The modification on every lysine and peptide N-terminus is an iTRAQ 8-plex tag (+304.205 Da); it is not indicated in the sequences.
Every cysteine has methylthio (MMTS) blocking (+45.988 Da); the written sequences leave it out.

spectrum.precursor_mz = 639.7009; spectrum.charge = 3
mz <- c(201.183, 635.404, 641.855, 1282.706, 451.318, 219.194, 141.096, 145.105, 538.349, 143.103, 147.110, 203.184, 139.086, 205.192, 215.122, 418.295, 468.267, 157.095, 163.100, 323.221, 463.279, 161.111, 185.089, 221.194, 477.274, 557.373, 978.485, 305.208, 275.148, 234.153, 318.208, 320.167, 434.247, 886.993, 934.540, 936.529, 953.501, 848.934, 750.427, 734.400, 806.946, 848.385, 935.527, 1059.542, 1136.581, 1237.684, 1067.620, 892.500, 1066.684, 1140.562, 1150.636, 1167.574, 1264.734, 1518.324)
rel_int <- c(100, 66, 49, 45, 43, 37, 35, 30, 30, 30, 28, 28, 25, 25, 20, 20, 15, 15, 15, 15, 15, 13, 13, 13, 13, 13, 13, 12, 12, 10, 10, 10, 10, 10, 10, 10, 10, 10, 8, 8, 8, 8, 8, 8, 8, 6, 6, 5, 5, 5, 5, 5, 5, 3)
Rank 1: IRYESLTDPSK (0.99)
Modified residues: only the fixed ones | Formula: C71[13C]14H141N21[15N]2O26 | Monoisotopic mass: 1916.0829 Da | Matched intensity: 33% | Bonds covered: 6 of 10 | Measured neutral mass: 1916.081 Da | Order not shown by the fragments: R2-S5, L6-T7
Ions assigned: y1 +K 451.318, y2 +S 538.349, y3 +P 635.404, y3 2+ 318.208, y4 +D 750.427, b1 +I 418.295, b5 2+ 477.274, b8 +LTD 1282.706, b8 2+ 641.855, b2-NH3 557.373, b5-H2O 935.527, b5-H2O 2+ 468.267, b7-NH3 1150.636

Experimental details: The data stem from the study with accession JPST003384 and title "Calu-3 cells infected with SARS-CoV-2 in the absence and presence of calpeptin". The sample material stems from Homo sapiens. The sample: strain: Calu-3; material: cells. Protease used: trypsin. Acquisition instrument: TripleTOF 5600.